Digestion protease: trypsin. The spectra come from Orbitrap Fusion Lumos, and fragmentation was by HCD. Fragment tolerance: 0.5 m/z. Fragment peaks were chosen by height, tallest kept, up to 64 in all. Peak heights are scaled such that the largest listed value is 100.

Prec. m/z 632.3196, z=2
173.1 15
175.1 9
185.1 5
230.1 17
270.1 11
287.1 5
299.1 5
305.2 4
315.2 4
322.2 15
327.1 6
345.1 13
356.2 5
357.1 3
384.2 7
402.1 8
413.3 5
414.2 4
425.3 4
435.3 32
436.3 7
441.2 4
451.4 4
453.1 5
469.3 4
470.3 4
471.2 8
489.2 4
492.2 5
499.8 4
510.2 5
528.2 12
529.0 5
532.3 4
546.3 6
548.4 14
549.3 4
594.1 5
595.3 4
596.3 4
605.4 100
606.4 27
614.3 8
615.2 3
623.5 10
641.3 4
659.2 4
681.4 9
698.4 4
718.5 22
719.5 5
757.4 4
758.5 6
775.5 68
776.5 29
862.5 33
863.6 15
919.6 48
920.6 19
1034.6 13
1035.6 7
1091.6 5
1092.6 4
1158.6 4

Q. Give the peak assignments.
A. 173.1 b2, 175.1 y1, 230.1 b3, 305.2 y2-NH3, 322.2 y2, 327.1 b4-H2O, 345.1 b4, 384.2 b5-H2O, 402.1 b5, 435.3 y3, 436.3 y3 isotope, 471.2 b6-H2O, 489.2 b6, 528.2 b7-H2O, 529.0 b7-H2O isotope, 548.4 y4, 549.3 y4 isotope, 605.4 y5, 606.4 y5 isotope, 623.5 prec-H2O++, 641.3 b8-H2O, 659.2 b8, 698.4 b9-H2O, 718.5 y6, 719.5 y6 isotope, 758.5 y7-NH3, 775.5 y7, 776.5 y7 isotope, 862.5 y8, 863.6 y8 isotope, 919.6 y9, 920.6 y9 isotope, 1034.6 y10, 1035.6 y10 isotope, 1091.6 y11, 1092.6 y11 isotope

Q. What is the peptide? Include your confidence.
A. DGGDGSGIGIIFR, probability 99%

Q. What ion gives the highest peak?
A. m/z 605.4: y5, the last 5 residues (GIIFR), charge 1+.

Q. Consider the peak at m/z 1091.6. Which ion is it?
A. For m/z 1091.6, the assignment is y11: the last 11 residues (GDGSGIGIIFR), charge 1+.

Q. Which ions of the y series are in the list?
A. y1, y2, y3, y4, y5, y6, y7, y8, y9, y10 and y11.

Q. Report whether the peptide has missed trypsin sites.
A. The peptide contains none.